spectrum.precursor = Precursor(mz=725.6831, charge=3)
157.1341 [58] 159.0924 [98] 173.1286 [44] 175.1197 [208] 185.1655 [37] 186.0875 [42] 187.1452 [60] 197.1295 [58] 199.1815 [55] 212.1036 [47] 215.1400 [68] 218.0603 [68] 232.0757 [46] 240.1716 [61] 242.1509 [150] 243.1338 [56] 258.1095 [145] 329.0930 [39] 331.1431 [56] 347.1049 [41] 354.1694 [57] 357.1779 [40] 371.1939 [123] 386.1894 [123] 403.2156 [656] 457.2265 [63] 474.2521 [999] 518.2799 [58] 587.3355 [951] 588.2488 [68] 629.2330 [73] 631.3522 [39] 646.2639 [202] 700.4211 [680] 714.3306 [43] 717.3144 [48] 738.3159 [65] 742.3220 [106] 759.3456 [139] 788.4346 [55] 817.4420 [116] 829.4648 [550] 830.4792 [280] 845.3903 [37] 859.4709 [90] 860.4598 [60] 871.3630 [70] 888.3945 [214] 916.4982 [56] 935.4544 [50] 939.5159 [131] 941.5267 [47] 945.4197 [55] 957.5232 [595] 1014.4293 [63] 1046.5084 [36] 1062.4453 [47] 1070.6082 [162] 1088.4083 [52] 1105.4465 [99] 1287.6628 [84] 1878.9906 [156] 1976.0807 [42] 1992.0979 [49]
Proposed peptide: AC(cam)K(carb)NELEGC(cam)LQELIAPMR (80%)
Explained peaks:
474.25  y4
587.34  y5
700.42  y6
403.22  y3
957.52  y8
829.46  y7
888.39  b7
175.12  y1
646.26  b5
1070.61  y9
242.15  int(LQ)
258.11  int(QE)
759.35  b6
939.52  y8-H2O
386.19  y3-NH3
371.19  int(LQE)
742.32  b6-NH3
1105.45  b9
1287.66  y11
629.23  b5-NH3
871.36  b7-NH3
218.06  int(GC(cam))
215.14  int(EL-CO)
738.32  b12++
457.23  y4-NH3
331.14  int(GC(cam)L)
243.13  int(EL)
945.42  b8
935.45  b16++
232.08  b2
347.10  int(EGC(cam))
357.18  int(NEL)
329.09  int(EGC(cam)-H2O)

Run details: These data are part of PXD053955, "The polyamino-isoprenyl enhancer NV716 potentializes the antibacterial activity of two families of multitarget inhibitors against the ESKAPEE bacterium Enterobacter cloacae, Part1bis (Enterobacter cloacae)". Source organism: Enterobacter cloacae. Digested with trypsin. Data acquired on Q Exactive Plus. Processing: isotope clusters collapsed and converted to charge 1; other peaks left as measured.